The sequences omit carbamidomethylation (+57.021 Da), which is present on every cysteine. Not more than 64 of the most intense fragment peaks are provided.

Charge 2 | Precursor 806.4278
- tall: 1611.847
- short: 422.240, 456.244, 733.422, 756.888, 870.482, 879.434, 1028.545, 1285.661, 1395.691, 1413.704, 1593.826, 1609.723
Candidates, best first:
1. VVQEQGTHPK(hib)FQK	90%
Modified residues: hydroxyisobutyrylation on K10 | Formula: C72H114N20O22 | Precursor mass error: -0.4 ppm | Share of listed intensity explained: 95% | Bond coverage: 8 of 12 | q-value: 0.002 | Source protein: Myosin-9 (Myh9, Q8VDD5) | Residues: 546-558 | Taxon: Mus musculus | Stretches of unproven order: G6-T7, P9-K10, F11-K13
What each peak is: 1611.847 precursor | 1413.704 y(11) | 733.422 y(5) | 879.434 b(8) | 1028.545 y(8) | 1395.691 y(11)-H2O | 870.482 y(6) | 422.240 y(3) | 1285.661 y(10) | 756.888 y(12)²⁺ | 456.244 b(4)

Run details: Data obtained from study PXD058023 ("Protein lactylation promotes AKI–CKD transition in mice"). Taxonomy: Mus musculus. The proteins had been digested by trypsin. Instrument = timsTOF Pro. Where isotope peaks gave a fragment's charge, it was converted to its singly charged m/z.